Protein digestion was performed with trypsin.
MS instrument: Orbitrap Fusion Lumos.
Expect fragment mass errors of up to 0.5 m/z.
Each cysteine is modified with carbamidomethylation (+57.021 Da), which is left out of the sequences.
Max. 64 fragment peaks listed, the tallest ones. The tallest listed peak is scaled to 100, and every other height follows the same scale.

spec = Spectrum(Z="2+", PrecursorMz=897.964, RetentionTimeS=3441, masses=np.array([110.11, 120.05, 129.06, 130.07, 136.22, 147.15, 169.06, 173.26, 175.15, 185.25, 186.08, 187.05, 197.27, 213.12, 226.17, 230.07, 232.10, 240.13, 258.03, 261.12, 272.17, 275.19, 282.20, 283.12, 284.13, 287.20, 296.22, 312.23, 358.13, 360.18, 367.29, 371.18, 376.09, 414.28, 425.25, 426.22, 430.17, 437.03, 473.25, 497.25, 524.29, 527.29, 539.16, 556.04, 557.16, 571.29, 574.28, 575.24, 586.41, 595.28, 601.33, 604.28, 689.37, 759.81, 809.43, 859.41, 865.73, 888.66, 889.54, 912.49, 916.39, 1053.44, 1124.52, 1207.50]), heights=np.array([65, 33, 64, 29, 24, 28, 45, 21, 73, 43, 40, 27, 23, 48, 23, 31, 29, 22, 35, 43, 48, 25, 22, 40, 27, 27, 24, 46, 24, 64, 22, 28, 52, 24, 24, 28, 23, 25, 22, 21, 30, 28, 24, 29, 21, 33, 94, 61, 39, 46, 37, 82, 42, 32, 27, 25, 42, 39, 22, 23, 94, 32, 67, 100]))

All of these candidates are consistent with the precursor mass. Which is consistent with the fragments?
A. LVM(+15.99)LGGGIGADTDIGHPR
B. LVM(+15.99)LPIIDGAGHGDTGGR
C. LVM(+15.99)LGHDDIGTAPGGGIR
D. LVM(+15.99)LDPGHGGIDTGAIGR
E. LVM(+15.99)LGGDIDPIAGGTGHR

D: LVM(+15.99)LDPGHGGIDTGAIGR. Looking at matched b and y ions, we get 5 for A, 7 for B, 5 for C, 16 for D and 7 for E.

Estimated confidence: high
What each peak is: 110.11: Imm-H | 175.15: y1 | 185.25: a2 | 213.12: b2 | 232.10: y2 | 360.18: b3 | 430.17: y9++ | 473.25: y5 or b4 | 497.25: b10++ | 527.29: y11++ | 556.04: y12++ | 574.28: y6 | 604.28: y13++ | 689.37: y7 | 859.41: y9 | 888.66: prec-H2O++ | 916.39: y10 | 1053.44: y11 | 1207.50: y13